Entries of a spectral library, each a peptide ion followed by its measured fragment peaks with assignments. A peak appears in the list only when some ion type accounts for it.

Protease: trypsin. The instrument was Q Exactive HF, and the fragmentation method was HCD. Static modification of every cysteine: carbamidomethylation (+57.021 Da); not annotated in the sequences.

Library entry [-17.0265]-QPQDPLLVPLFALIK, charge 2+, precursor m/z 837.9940
452.1763[999] "b4"
549.2291[860] "b5"
801.5203[806] "y7"
900.5904[530] "y8"
337.1494[458] "b3"
183.1485[381] "int. PL-CO"
1013.6730[363] "y9"
244.0919[348] "int. QD"
542.3331[340] "int. PLFAL"
211.1432[280] "int. PL"
662.3115[267] "b6"
429.2482[260] "int. PLFA"
324.2271[253] "int. PLL"
120.0807[243] "immonium F"
1223.8086[240] "y11"
655.4169[228] "int. PLFALI"
209.0912[213] "b2"
634.3163[212] "a6"
101.0710[153] "immonium Q"
358.2115[139] "int. PLF"
181.0960[131] "a2"
129.1021[127] "y1-H2O"
147.1124[127] "y1"
444.3163[112] "y4"
373.2798[98] "y3"
591.3882[86] "y5"
326.1692[81] "int. DPL"
216.0977[79] "int. QD-CO"
191.0802[72] "b2-H2O"
Probability: 0.99

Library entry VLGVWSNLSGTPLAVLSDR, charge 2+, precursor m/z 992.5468
1115.6027[999] "y11"
270.1803[792] "b3"
870.5015[643] "y8"
175.1185[506] "y1"
1028.5701[474] "y10"
1429.7601[461] "y14"
159.0911[444] "immonium W"
341.2538[406] "a4"
213.1590[392] "b2"
490.2608[338] "y4"
1615.8453[293] "y15"
185.1642[278] "a2"
1342.7279[241] "y13"
1228.6886[240] "y12"
377.1775[234] "y3"
369.2489[151] "b4"
589.3308[147] "y5"
456.2614[133] "int. LGVW"
971.5529[123] "y9"
555.3298[113] "b5"
660.3635[107] "y6"
388.1602[83] "int. WSN"
343.1746[81] "int. GVW"
1098.5856[78] "y11-NH3"
274.1174[75] "int. WS"
201.1227[73] "int. LS"
228.1334[72] "int. NL"
282.1788[67] "int. PLA"
1097.5935[64] "y11-H2O"
869.4800[60] "b8"
211.1430[55] "int. PL"
290.1460[55] "y2"
1412.7277[55] "y14-NH3"
Probability: 0.99